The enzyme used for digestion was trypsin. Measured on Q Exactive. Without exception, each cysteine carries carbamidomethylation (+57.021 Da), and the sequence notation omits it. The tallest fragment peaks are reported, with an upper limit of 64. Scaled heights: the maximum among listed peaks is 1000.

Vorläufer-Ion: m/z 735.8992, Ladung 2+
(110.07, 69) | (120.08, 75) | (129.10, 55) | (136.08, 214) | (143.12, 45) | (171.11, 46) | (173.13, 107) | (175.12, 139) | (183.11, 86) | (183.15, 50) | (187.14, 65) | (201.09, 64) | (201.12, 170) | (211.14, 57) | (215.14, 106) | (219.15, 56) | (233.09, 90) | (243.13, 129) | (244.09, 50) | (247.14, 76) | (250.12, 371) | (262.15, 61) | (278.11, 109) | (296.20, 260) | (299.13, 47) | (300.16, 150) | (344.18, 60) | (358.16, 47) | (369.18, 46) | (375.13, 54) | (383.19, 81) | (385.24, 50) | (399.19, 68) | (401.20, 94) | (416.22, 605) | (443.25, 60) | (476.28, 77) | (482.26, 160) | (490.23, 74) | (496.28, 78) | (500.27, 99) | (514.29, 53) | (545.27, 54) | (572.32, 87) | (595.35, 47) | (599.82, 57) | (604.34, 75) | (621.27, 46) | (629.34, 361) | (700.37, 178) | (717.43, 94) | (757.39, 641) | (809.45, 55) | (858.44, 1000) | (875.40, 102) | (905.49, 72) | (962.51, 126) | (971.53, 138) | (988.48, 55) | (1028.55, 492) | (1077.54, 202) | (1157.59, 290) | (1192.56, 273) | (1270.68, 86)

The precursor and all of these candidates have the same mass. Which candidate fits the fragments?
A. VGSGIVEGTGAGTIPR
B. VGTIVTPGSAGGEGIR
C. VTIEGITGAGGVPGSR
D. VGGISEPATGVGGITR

(C)

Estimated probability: 0.99
Identified fragments: 143.12 internal GI-CO; 171.11 internal GI; 173.13 a2; 175.12 y1; 183.11 b2-H2O; 187.14 internal TI-CO; 201.12 b2; 215.14 internal TI; 243.13 internal IE; 262.15 y2; 296.20 b3-H2O; 300.16 internal IEG; 344.18 internal TIE; 401.20 internal TIEG; 416.22 y4; 443.25 b4; 482.26 b5-H2O; 500.27 b5; 572.32 y6; 595.35 b6-H2O; 629.34 y7; 700.37 y8; 757.39 y9; 858.44 y10; 971.53 y11; 1028.55 y12; 1157.59 y13; 1270.68 y14